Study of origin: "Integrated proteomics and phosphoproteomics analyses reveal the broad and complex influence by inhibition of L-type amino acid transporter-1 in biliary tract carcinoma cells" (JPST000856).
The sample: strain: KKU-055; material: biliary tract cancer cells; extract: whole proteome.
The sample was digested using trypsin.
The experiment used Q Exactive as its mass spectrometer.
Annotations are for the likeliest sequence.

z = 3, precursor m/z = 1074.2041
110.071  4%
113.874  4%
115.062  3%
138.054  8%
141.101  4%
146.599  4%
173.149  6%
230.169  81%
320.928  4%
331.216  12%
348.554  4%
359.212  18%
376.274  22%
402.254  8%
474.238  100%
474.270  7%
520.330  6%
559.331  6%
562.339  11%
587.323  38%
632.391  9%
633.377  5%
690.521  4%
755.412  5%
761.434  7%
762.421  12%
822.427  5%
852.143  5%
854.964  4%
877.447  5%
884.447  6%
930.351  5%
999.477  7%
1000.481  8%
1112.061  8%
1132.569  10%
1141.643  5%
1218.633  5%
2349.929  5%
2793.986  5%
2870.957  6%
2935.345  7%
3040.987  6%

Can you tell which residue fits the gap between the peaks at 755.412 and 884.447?
The residue matching the gap of 129.035 is glutamate (E), residue mass 129.043.

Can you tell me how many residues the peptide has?
The peptide is 24 residues long.

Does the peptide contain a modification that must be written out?
Yes. Reportable: a TMT 6/10/11-plex tag on the N-terminus, a TMT 6/10/11-plex tag on K11 and a TMT 6/10/11-plex tag on K24.

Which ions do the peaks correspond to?
intact tag	230.169
a1	331.216
b1	359.212
y1	376.274
b2	474.238
a3	559.331
y3	562.339
b3	587.323
y4	633.377
b5	755.412
y5	762.421
y6	877.447
b6	884.447
y17++	1112.061
y9	1132.569

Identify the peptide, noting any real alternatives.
{"[TMT6plex]-EDLPAENGETK[TMT6plex]TEESPASDEAGEK[TMT6plex]": "confident"}